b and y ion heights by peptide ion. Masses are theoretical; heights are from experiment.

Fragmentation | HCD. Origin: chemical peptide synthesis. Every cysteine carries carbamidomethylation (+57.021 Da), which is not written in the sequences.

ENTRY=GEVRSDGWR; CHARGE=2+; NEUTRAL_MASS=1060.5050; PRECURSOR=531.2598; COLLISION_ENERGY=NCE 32
mz	Relative	Annotation
175.12	0.20	y1
187.07	0.09	b2
286.14	0.02	b3
388.69	0.02	y6++
418.22	0.46	y3
438.23	1.00	y7++
442.24	0.04	b4
533.25	0.04	y4
620.28	0.16	y5
644.30	0.36	b6
701.32	0.10	b7
887.40	0.11	b8

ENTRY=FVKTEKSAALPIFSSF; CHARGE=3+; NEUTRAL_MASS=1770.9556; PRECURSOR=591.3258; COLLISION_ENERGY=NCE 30
mz	Relative	Annotation
166.09	1.00	y1
247.14	0.16	b2
253.12	0.61	y2
340.15	0.07	y3
375.24	0.03	b3
446.25	0.02	b8++
476.29	0.02	b4
481.77	0.02	b9++
487.22	0.02	y4
538.31	0.21	b10++
586.84	0.38	b11++
605.33	0.04	b5
643.38	0.34	b12++
697.36	0.03	y6
716.91	0.08	b13++
733.42	0.02	b6
760.43	0.03	b14++
962.53	0.03	b9
1075.61	0.15	b10
1285.75	0.02	b12

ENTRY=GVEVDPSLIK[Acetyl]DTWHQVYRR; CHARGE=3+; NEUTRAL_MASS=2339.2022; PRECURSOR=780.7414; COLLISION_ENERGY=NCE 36
mz	Relative	Annotation
157.10	0.36	b2
175.12	0.17	y1
286.14	0.20	b3
385.21	0.03	b4
494.28	0.01	y3
573.30	0.29	y8++
630.82	0.04	y9++
715.87	0.08	y10++
772.41	0.14	y11++
828.95	0.06	y12++
858.47	0.01	y6
872.47	0.09	y13++
920.99	1.00	y14++
978.51	0.11	y15++
1028.04	0.04	y16++
1044.55	0.01	y7
1092.56	0.04	y17++
1145.60	0.08	y8

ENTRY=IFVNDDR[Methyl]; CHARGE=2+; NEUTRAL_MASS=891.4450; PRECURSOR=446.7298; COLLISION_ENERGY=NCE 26
mz	Relative	Annotation
189.13	0.07	y1
261.16	0.31	b2
304.16	0.16	y2
316.65	0.02	y5++
360.23	0.01	b3
390.19	0.04	y6++
419.19	0.05	y3
533.23	0.35	y4
632.30	1.00	y5
779.37	0.41	y6

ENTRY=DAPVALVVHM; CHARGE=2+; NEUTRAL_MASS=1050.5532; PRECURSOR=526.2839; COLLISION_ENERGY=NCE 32
mz	Relative	Annotation
150.06	0.02	y1
187.07	0.10	b2
284.12	0.13	b3
287.12	0.53	y2
383.19	0.04	b4
386.19	0.21	y3
433.25	1.00	y8++
454.23	0.04	b5
485.25	0.15	y4
567.31	0.01	b6
598.34	0.21	y5
669.38	0.92	y6
768.44	0.31	y7
865.50	0.18	y8